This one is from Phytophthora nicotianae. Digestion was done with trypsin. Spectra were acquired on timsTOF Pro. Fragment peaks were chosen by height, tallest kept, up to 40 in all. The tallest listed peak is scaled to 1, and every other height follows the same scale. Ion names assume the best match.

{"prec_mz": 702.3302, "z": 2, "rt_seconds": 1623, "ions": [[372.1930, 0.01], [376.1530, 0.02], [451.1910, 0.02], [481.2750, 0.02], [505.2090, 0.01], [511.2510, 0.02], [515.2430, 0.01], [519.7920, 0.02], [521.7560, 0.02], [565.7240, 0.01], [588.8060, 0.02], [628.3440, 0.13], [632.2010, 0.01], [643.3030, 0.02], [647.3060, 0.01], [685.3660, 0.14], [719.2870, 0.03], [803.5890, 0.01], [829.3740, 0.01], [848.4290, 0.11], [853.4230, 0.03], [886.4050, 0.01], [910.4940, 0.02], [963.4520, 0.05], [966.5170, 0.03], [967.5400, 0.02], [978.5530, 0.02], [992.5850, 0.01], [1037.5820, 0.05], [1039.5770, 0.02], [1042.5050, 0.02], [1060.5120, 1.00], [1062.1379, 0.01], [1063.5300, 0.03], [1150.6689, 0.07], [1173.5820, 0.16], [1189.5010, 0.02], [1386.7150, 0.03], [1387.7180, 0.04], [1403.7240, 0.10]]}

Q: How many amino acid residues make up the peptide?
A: Number of residues: 12.

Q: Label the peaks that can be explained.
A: 628.3440: y5, 685.3660: y6 +G, 848.4290: y7 +Y, 963.4520: y8 +D, 1060.5120: y9 +P, 1173.5820: y10 +I, 719.2870: b6, 1042.5050: y9-H2O, 521.7560: y9-H2O²⁺, 376.1530: internal-PDY

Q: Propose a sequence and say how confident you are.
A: DDIPDYGPLQDR, 0.99

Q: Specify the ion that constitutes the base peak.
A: m/z 1060.5120 is assigned as y9, that is, the last 9 residues (PDYGPLQDR), charge 1+.

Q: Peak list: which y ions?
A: y5, y6, y7, y8, y9 and y10.

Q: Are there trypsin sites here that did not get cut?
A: No site was missed.